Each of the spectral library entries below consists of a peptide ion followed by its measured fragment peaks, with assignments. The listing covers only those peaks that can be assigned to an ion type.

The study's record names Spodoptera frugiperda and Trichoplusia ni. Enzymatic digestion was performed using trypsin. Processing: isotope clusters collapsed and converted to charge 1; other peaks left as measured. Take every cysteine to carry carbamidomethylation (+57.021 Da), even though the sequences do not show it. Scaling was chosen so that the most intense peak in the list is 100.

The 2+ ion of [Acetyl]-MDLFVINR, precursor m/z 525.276
'120.081' '6' Imm-F
'146.064' '12' a1
'174.059' '18' b1
'175.119' '4' y1
'201.123' '11' int. DL-CO
'229.118' '2' int. DL
'272.135' '4' y2-NH3
'289.086' '29' b2
'289.163' '9' y2
'374.175' '8' a3
'385.221' '3' y3-NH3
'402.175' '16' b3
'402.245' '24' y3
'501.315' '61' y4
'549.241' '3' b4
'648.384' '100' y5
'761.471' '14' y6
'876.492' '31' y7
Reliability: almost certain

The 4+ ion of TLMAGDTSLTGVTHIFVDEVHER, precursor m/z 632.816
'120.081' '5' Imm-F
'175.090' '20' int. MA-CO
'175.119' '5' y1
'187.144' '100' a2
'203.085' '7' int. MA
'215.139' '44' b2
'244.094' '3' int. AGD
'328.169' '6' b3-H2O
'346.179' '5' b3
'640.818' '4' y10++
'669.330' '21' y5
'769.390' '13' y13++
'784.358' '7' y6
'919.979' '22' y16++
'1030.490' '34' y8
'1143.584' '20' y9
'1280.629' '5' y10
'1381.663' '7' y11
'1638.828' '79' y14
'1751.917' '27' y15
'1939.982' '34' y17
'2112.046' '30' y19
Reliability: almost certain